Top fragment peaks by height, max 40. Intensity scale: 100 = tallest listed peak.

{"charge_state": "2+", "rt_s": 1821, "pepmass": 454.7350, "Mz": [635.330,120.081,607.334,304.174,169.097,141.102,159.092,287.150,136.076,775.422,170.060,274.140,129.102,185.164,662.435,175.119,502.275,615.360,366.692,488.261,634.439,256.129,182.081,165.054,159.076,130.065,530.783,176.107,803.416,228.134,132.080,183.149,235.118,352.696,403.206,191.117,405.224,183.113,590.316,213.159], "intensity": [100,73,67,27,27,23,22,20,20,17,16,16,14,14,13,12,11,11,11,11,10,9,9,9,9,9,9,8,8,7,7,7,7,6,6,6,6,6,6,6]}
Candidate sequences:
- FRPSFPAS (confidence 0.98)
Error: +0.3 ppm
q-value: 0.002
Specificity: one end was not made by the enzyme
Annotated peaks: 120.081 is Imm-F; 141.102 is int(PA-28); 159.076 is y2-18; 169.097 is int(PA); 256.129 is y3-18; 274.140 is y3; 287.150 is b2-17; 304.174 is b2; 366.692 is b6^2; 488.261 is b4; 607.334 is a5; 635.330 is b5; 775.422 is a7; 803.416 is b7

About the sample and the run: The material is from Mus musculus. Recorded for this sample: material: kidney mitochondrial membranes; genotype: wild type; health: healthy; time: age 4-5 weeks. Protein cleavage by trypsin. Mass spectrometer Q Exactive HF, fragmentation HCD.